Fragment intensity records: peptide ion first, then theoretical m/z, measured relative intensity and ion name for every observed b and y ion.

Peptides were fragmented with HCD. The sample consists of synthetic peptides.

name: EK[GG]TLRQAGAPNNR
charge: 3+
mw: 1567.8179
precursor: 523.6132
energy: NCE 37
msms:
  175.119: 7  # y1
  250.632: 26  # y4^2
  286.151: 1  # y5^2
  289.162: 3  # y2
  372.188: 2  # b2
  403.205: 12  # y3
  473.235: 1  # b3
  492.260: 20  # y9^2
  500.258: 76  # y4
  548.802: 24  # y10^2
  571.295: 10  # y5
  599.326: 100  # y11^2
  628.316: 43  # y6
  699.353: 14  # y7
  720.395: 7  # y12^2
  742.421: 1  # b5
  827.412: 8  # y8
  1069.575: 1  # b9

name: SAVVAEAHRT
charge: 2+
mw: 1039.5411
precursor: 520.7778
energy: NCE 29
msms:
  120.066: 1  # y1
  159.076: 25  # b2
  258.145: 75  # b3
  276.167: 8  # y2
  307.156: 1  # y5^2
  342.675: 13  # y6^2
  357.213: 15  # b4
  392.209: 33  # y7^2
  413.226: 12  # y3
  428.250: 7  # b5
  441.743: 37  # y8^2
  461.249: 9  # b9^2
  477.262: 5  # y9^2
  484.263: 23  # y4
  557.293: 3  # b6
  613.305: 37  # y5
  628.330: 2  # b7
  684.342: 100  # y6
  765.389: 4  # b8
  783.411: 68  # y7
  882.479: 12  # y8

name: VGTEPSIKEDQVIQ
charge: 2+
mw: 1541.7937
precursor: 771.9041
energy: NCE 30
msms:
  147.076: 100  # y1
  157.097: 5  # b2
  258.145: 15  # b3
  260.160: 69  # y2
  387.187: 29  # b4
  571.272: 3  # b6
  578.814: 10  # y10^2
  592.793: 21  # b11^2
  642.328: 10  # b12^2
  643.335: 6  # y11^2
  684.356: 12  # b7
  698.870: 3  # b13^2
  859.452: 6  # y7
  941.494: 4  # b9
  1056.521: 7  # b10
  1059.568: 5  # y9
  1156.621: 33  # y10
  1184.579: 21  # b11
  1283.648: 40  # b12
  1285.663: 10  # y11
  1396.732: 13  # b13

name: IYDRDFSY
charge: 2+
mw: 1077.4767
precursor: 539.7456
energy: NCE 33
msms:
  182.081: 46  # y1
  269.113: 19  # y2
  277.155: 4  # b2
  332.158: 2  # b5^2
  548.283: 4  # b4
  663.310: 21  # b5
  687.310: 17  # y5
  802.337: 87  # y6
  810.378: 18  # b6
  897.410: 24  # b7
  965.400: 100  # y7

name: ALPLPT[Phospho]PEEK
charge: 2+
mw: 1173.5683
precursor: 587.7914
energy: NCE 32
msms:
  147.113: 4  # y1
  185.128: 14  # b2
  276.155: 6  # y2
  282.181: 9  # b3
  390.662: 31  # y6^2
  447.204: 3  # y7^2
  495.731: 37  # y8^2
  502.251: 40  # y4
  780.318: 100  # y6
  990.454: 22  # y8

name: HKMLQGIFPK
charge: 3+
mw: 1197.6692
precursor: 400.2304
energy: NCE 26
msms:
  147.113: 36  # y1
  196.121: 2  # y3^2
  199.104: 2  # b3^2
  244.166: 100  # y2
  255.646: 8  # b4^2
  266.161: 10  # b2
  319.676: 6  # b5^2
  348.187: 6  # b6^2
  391.234: 61  # y3
  397.202: 10  # b3
  404.729: 20  # b7^2
  478.263: 14  # b8^2
  504.318: 3  # y4
  510.286: 6  # b4
  526.789: 15  # b9^2
  531.312: 2  # y9^2
  561.340: 75  # y5
  638.344: 2  # b5
  689.398: 9  # y6
  695.366: 8  # b6
  808.450: 11  # b7
  955.518: 7  # b8

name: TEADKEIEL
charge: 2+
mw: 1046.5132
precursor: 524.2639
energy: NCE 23
msms:
  132.102: 47  # y1
  231.098: 100  # b2
  261.145: 14  # y2
  302.135: 9  # b3
  374.229: 2  # y3
  394.195: 4  # b7^2
  417.162: 4  # b4
  458.717: 43  # b8^2
  473.740: 2  # y8^2
  545.257: 2  # b5
  631.366: 5  # y5
  674.299: 9  # b6
  746.393: 12  # y6
  787.383: 33  # b7
  817.430: 92  # y7
  916.426: 43  # b8
  946.473: 4  # y8

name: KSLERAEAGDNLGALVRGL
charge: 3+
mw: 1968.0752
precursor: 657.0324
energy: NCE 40
msms:
  132.102: 3  # y1
  189.123: 2  # y2
  216.134: 3  # b2
  279.192: 1  # y5^2
  345.224: 12  # y3
  407.725: 2  # b7^2
  443.243: 2  # b8^2
  444.293: 23  # y4
  458.261: 1  # b4
  471.754: 2  # b9^2
  529.267: 9  # b10^2
  557.377: 23  # y5
  586.289: 7  # b11^2
  614.362: 2  # b5
  628.414: 22  # y6
  685.436: 100  # y7
  756.418: 2  # y15^2
  798.520: 12  # y8
  814.442: 5  # b7
  820.939: 2  # y16^2
  877.481: 4  # y17^2
  885.479: 2  # b8
  912.562: 9  # y9
  920.997: 12  # y18^2
  942.500: 3  # b9
  1057.527: 13  # b10
  1084.611: 3  # y11
  1171.570: 9  # b11
  1284.654: 2  # b12

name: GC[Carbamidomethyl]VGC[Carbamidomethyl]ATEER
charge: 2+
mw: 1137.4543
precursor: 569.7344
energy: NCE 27
msms:
  175.119: 3  # y1
  218.059: 56  # b2
  304.162: 5  # y2
  317.128: 14  # b3
  374.149: 4  # b4
  383.163: 4  # y6^2
  433.204: 4  # y3
  461.208: 11  # y8^2
  534.180: 1  # b5
  534.252: 10  # y4
  541.224: 5  # y9^2
  605.289: 16  # y5
  765.320: 18  # y6
  822.341: 100  # y7
  921.409: 45  # y8

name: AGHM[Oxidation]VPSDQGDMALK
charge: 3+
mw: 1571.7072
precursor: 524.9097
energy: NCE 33
msms:
  129.066: 3  # b2
  147.113: 34  # y1
  207.084: 2  # b4^2
  256.618: 4  # b5^2
  260.197: 22  # y2
  266.125: 29  # b3
  305.144: 15  # b6^2
  331.234: 20  # y3
  348.660: 9  # b7^2
  381.694: 2  # y7^2
  406.174: 18  # b8^2
  413.160: 42  # b4
  462.274: 25  # y4
  470.203: 3  # b9^2
  498.714: 2  # b10^2
  512.229: 100  # b5
  531.250: 16  # y10^2
  556.227: 2  # b11^2
  577.301: 12  # y5
  634.323: 82  # y6
  654.302: 2  # y12^2
  696.313: 9  # b7
  762.381: 19  # y7
  811.340: 11  # b8
  877.408: 16  # y8
  964.440: 15  # y9
  1061.493: 2  # y10
  1111.447: 2  # b11

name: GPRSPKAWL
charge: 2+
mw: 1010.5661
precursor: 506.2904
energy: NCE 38
msms:
  132.102: 18  # y1
  155.081: 6  # b2
  248.137: 18  # b5^2
  311.183: 25  # b3
  312.185: 28  # b6^2
  318.181: 23  # y2
  347.703: 58  # b7^2
  398.215: 31  # b4
  440.743: 18  # b8^2
  495.267: 6  # b5
  614.366: 2  # y5
  623.362: 97  # b6
  694.399: 100  # b7
  880.479: 5  # b8

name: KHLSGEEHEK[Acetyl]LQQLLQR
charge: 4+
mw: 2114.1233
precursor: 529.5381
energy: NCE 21
msms:
  175.119: 4  # y1
  208.634: 6  # y3^2
  265.176: 5  # y4^2
  303.178: 24  # y2
  329.206: 5  # y5^2
  393.235: 3  # y6^2
  406.535: 6  # b10^3
  416.262: 100  # y3
  444.230: 6  # b11^3
  486.916: 56  # b12^3
  523.299: 10  # b5
  529.346: 58  # y4
  529.602: 68  # b13^3
  567.297: 19  # b14^3
  609.299: 23  # b10^2
  617.330: 1  # y15^3
  652.341: 3  # b6
  657.404: 35  # y5
  663.017: 13  # y16^3
  665.841: 68  # b11^2
  729.870: 66  # b12^2
  793.900: 82  # b13^2
  850.442: 13  # b14^2